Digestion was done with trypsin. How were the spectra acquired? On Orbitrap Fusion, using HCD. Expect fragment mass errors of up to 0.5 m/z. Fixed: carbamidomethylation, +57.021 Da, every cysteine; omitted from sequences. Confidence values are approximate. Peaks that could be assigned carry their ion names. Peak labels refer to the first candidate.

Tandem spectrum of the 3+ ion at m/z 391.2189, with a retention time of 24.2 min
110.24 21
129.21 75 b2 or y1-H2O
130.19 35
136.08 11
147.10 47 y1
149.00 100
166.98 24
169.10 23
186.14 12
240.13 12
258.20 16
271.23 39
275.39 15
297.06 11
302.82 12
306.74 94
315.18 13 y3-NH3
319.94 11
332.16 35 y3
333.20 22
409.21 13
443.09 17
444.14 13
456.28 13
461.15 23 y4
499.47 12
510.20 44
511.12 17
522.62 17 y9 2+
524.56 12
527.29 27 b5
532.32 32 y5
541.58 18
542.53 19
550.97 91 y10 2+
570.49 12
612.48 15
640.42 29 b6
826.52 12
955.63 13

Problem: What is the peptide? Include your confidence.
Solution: AGLRELAEGQK
Match confidence: 99%

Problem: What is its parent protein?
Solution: Putative cold shock protein y4cH (TK0001_5953, A0A2N9AYW2), residues 37 to 47.

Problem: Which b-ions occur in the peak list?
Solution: b5 and b6.

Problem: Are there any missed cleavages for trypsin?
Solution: Missed sites: 1, after R4.